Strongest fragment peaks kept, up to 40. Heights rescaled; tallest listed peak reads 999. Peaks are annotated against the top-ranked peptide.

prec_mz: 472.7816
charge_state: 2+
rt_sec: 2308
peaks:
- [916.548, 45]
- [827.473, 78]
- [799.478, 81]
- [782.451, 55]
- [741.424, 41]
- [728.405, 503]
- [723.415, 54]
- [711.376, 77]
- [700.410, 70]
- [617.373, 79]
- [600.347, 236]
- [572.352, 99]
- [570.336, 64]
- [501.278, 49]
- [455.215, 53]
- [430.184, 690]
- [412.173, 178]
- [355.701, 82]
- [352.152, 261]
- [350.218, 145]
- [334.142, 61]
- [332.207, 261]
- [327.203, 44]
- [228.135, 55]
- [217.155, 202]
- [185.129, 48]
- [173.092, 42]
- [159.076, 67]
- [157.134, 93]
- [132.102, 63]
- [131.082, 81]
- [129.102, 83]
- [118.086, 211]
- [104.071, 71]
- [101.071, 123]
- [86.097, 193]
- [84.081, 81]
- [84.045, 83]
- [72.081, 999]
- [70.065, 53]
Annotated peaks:
mz,ion
118.086,y1 +V
217.155,y2 +V
159.076,b2 +SA
501.278,b5 +SRV
600.347,b6 +V
728.405,b7 +Q
827.473,b8 +V
327.203,y3-H2O
711.376,b7-NH3
355.701,b7-H2O^2
131.082,a2
572.352,a6
700.410,a7
799.478,a8
228.135,internal VQ
72.081,imm V
84.045,imm Q-NH3
101.071,imm Q
Top hit: SASRVVQVV
Estimated probability: 0.99
Alternatives: -
PTMs: none | Backbone bonds with an ion: 5 of 8 | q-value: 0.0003 | Protein: Alpha-ketoglutarate dehydrogenase component 4 (KGD4, P82909) | Organism: Homo sapiens | Observed mass: 943.549 Da | Order not fixed by the main ion series: S1-A2, S3-V5

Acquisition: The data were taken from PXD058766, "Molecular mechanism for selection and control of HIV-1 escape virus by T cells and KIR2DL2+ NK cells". Species listed for the study: Homo sapiens and Human immunodeficiency virus 1. The study examines how HLA-C*12:02-restricted CD8+ T cells select an HIV-1 Pol escape mutant (PolV472A) and how KIR2DL2+ NK cells recognise cells infected with it. HLA class I immunopeptidomes were profiled from CD4.221-C*12:02 cells infected with wild-type NL4-3 or the PolV472A mutant virus, each sample split into odd and even HPLC fraction pools. HLA class I-peptide complexes immunoprecipitated with W6/32 from infected cells, acid-eluted, RP-HPLC pre-fractionated into odd/even pools; nanoLC C18 60 min gradient, Q Exactive HF-X DDA, HCD. Sample conditions: strain: CD4.221-C*12:02; material: B lymphoblastoid cells; treatment: HIV-1 NL4-3 PolV472A infection; genotype: virus Pol V472A mutant; time: 3 days post infection; extract: HLA class I peptides (W6/32 immunoprecipitation); fraction: even fraction pool. Data were acquired on peptides that had not been treated with a protease.